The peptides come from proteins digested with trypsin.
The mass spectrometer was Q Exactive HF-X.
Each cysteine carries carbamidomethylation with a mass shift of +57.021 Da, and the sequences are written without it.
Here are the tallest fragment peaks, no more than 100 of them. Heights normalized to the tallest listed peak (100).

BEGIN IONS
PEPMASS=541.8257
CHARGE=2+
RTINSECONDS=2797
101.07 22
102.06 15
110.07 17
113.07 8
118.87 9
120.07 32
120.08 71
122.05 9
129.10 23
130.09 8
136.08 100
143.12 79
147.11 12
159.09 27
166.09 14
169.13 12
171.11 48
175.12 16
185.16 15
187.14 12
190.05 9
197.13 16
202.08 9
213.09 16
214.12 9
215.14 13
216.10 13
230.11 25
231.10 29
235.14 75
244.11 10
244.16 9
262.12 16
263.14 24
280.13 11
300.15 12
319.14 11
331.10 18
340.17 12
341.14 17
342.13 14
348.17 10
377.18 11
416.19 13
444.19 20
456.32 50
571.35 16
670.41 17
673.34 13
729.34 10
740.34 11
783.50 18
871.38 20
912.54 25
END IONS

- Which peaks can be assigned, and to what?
  immonium E	102.06
y1-H2O	129.10
y1-NH3	130.09
a2	143.12
y1	147.11
b2	171.11
b3	300.15
y4	456.32
y5	571.35
y6	670.41
y7	783.50
y8	912.54

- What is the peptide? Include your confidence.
  AVELVDPVLK (99%)